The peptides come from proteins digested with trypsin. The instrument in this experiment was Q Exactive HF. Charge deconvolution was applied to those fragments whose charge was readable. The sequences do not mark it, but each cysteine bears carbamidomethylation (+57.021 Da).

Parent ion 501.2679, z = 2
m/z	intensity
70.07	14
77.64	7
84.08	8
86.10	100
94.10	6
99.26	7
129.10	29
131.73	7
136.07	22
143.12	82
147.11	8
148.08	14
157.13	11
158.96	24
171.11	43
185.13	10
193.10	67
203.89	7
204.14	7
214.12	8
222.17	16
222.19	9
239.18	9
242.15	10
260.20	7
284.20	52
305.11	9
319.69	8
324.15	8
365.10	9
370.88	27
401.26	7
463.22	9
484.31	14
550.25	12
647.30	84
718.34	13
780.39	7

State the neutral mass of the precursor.
It is 1000.521 Da, since (m/z − 1.00728) × 2 gives that value.

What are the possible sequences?
  GILAPSSGDGK (confidence 99%)

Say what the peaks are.
m/z 86.10: immonium L/I
m/z 647.30: y7
m/z 143.12: a2
m/z 284.20: b3
m/z 171.11: b2
m/z 129.10: y1-H2O
m/z 70.07: immonium P
m/z 718.34: y8
m/z 550.25: y6
m/z 157.13: int(LA-CO)
m/z 185.13: int(LA)
m/z 463.22: y5
m/z 147.11: y1
m/z 84.08: immonium K-NH3
m/z 324.15: y7²⁺
m/z 204.14: y2
m/z 780.39: b9-H2O

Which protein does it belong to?
Subunit of the RNA polymerase II mediator complex (BJF96_g8644, A0AA45AIL4), residues 258 to 268.